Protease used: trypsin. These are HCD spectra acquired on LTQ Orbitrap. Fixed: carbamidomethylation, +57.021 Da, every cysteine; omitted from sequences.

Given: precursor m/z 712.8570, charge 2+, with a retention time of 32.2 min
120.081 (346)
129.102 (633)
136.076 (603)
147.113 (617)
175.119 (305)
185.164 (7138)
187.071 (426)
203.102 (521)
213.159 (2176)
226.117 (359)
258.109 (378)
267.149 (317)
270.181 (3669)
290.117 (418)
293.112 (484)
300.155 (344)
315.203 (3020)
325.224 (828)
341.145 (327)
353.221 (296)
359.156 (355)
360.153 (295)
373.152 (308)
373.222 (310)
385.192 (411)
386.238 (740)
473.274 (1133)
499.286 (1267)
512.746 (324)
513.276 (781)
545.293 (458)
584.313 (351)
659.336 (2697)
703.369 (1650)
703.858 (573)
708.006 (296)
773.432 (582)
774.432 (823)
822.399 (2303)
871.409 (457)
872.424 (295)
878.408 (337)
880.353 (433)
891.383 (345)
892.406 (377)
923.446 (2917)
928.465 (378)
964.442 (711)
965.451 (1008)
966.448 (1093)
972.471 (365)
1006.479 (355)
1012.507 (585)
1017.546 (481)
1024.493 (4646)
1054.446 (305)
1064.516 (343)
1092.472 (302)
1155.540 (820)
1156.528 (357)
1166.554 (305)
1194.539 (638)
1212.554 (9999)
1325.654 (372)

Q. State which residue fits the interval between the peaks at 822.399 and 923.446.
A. The gap amounts to 101.047; the matching residue is threonine (T) at residue mass 101.048.

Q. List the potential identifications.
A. VIGMTTYGESAPAK - 99%

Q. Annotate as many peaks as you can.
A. 129.102 (y1-H2O); 136.076 (immonium Y); 147.113 (y1); 185.164 (a2); 187.071 (GE internal); 203.102 (TT internal); 213.159 (b2); 270.181 (b3); 290.117 (GMT internal); 315.203 (y3); 386.238 (y4); 473.274 (y5); 512.746 (y10(2+)); 659.336 (y7); 703.858 (precursor-H2O(2+)); 822.399 (y8); 923.446 (y9); 1006.479 (y10-H2O); 1024.493 (y10); 1155.540 (y11); 1194.539 (y12-H2O); 1212.554 (y12)

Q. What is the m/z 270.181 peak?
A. At m/z 270.181: b3, corresponding to the first 3 residues (VIG), charge 1+.